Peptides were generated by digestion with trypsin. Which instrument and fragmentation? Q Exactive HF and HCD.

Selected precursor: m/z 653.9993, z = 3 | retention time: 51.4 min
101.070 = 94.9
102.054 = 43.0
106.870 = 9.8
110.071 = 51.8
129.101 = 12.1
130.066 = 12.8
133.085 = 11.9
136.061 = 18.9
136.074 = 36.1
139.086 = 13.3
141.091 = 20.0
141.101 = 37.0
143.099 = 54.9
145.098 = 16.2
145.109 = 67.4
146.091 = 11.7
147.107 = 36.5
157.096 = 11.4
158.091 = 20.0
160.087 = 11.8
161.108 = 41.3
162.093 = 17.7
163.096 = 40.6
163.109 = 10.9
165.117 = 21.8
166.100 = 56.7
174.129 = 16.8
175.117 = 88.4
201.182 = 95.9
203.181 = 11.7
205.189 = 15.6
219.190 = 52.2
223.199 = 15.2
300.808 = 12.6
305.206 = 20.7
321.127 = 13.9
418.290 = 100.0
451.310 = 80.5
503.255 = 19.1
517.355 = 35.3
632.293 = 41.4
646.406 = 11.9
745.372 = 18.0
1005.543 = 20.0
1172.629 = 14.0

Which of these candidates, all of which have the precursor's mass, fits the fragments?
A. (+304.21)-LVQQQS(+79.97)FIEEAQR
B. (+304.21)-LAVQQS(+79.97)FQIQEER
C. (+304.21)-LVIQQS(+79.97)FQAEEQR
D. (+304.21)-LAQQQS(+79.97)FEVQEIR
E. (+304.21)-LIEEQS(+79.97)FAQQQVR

A, namely (+304.21)-LVQQQS(+79.97)FIEEAQR. Looking at matched b and y ions, we get 6 for A, 2 for B, 4 for C, 2 for D and 2 for E.

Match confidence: very high
Annotated peaks: {"Q immonium": 101.07, "E immonium": 102.05, "y(1)-NH3": 158.09, "y(1)": 175.12, "intact tag": 305.21, "b(1)": 418.29, "y(4)": 503.26, "b(2)": 517.36, "y(5)": 632.29, "y(6)": 745.37}